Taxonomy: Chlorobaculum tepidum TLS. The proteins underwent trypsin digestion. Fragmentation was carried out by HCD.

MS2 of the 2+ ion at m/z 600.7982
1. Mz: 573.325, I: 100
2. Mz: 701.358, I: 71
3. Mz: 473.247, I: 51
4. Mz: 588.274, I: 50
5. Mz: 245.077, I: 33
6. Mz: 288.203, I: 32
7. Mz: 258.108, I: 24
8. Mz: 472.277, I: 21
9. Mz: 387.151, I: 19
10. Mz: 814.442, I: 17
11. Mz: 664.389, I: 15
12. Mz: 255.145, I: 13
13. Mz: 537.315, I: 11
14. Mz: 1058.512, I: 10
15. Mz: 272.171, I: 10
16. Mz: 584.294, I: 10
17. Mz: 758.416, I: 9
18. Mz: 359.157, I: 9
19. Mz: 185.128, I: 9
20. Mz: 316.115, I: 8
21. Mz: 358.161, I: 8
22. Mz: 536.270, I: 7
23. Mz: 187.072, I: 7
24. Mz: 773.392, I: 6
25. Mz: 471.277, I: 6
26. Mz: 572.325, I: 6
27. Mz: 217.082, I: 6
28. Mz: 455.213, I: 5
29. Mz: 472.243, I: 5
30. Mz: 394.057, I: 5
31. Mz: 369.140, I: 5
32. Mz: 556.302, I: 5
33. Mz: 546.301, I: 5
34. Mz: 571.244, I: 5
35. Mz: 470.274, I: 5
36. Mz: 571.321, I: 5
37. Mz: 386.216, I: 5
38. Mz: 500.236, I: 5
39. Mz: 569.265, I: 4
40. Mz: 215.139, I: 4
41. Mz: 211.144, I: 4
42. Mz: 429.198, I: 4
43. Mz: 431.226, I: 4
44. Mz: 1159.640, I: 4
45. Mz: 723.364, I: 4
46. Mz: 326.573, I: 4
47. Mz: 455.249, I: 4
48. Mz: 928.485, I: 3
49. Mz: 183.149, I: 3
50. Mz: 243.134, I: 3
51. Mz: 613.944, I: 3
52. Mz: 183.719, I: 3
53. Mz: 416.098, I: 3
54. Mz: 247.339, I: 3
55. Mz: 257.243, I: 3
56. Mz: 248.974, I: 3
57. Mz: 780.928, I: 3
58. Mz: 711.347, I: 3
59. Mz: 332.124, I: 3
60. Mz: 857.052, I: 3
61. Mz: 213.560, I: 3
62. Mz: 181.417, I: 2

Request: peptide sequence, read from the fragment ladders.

In neutral form, the 2+ precursor at m/z 600.7982 has a mass of 1199.582 Da.

The y ladder begins at 19.018 (water plus a proton) and is read from the C-terminus:
y2 272.171: +253.153 = tentatively P + R, order unknown
y3 386.216: +114.045 = N
y4 473.247: +87.031 = S
y5 588.274: +115.027 = perhaps D
y6 701.358: +113.084 = L/I
y7 814.442: +113.084 = L/I
y9 1058.512: +244.070 = tentatively D + E, or M(+15.99) + P, order unknown
From the last y ion up to MH+: 142.08 = perhaps A + A

Here is the b series, read from the N-terminus and starting from a proton (1.007):
b? 258.108: +257.101 = tentatively A + W, or E + Q, order unknown
b? 387.151: +129.043 = E
b? 500.236: +113.085 = L/I

The complement of y 1058.512 lies 115.02 from b 258.108: D

So far the sequence reads {142.08}DELL{115.027}SN{253.153}, with masses in place of the unread parts. Read L as L or I.

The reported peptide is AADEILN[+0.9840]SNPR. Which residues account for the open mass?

142.08 Da is AA, whose residues add up to 142.074.
115.027 Da is N[+0.9840], whose residues add up to 115.027.
253.153 Da is PR, whose residues add up to 253.154.
Total: 1199.578 Da calculated, 1199.582 Da from the precursor.

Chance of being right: 99%
Explained peaks: 187.072 -> internal AD | 215.139 -> internal EI-28 | 217.082 -> internal DE-28 | 243.134 -> internal EI | 245.077 -> internal DE | 255.145 -> y2-17 | 258.108 -> b3 | 272.171 -> y2 | 316.115 -> internal ADE | 358.161 -> internal DEI | 359.157 -> a4 | 369.140 -> b4-18 | 386.216 -> y3 | 387.151 -> b4 | 429.198 -> internal ADEI | 472.243 -> y8^2+ | 473.247 -> y4 | 500.236 -> b5 | 571.244 -> y5-17 | 588.274 -> y5 | 701.358 -> y6 | 814.442 -> y7 | 1058.512 -> y9